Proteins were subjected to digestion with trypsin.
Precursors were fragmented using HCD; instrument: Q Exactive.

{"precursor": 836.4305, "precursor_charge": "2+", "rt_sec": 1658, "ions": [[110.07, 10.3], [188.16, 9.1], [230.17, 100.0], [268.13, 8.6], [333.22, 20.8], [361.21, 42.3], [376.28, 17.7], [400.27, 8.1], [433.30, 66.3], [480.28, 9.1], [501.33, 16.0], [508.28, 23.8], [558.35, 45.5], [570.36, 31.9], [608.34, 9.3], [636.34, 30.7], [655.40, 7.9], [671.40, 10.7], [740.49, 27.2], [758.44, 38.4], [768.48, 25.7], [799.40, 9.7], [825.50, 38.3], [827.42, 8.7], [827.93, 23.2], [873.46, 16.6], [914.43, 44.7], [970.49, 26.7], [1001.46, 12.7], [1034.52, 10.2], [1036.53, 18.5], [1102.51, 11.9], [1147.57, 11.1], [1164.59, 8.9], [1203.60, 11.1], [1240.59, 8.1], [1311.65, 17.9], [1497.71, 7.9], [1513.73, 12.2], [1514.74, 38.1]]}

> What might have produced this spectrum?
(tmt)-MFQYDSTHGK(tmt) (99%)

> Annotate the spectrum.
m/z 110.07: imm(H)
m/z 230.17: cleaved tag
m/z 333.22: a1
m/z 361.21: b1
m/z 376.28: y1
m/z 433.30: y2
m/z 480.28: a2
m/z 508.28: b2
m/z 570.36: y3
m/z 608.34: a3
m/z 636.34: b3
m/z 671.40: y4
m/z 758.44: y5
m/z 799.40: b4
m/z 873.46: y6
m/z 914.43: b5
m/z 1001.46: b6
m/z 1036.53: y7
m/z 1102.51: b7
m/z 1164.59: y8
m/z 1311.65: y9

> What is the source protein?
Glyceraldehyde-3-phosphate dehydrogenase (GAPDH, P04406), residues 46 to 55.

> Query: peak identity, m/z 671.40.
The signal at m/z 671.40 corresponds to y4, namely the last 4 residues (THGK), charge 1+.

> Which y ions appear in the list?
y1, y2, y3, y4, y5, y6, y7, y8 and y9.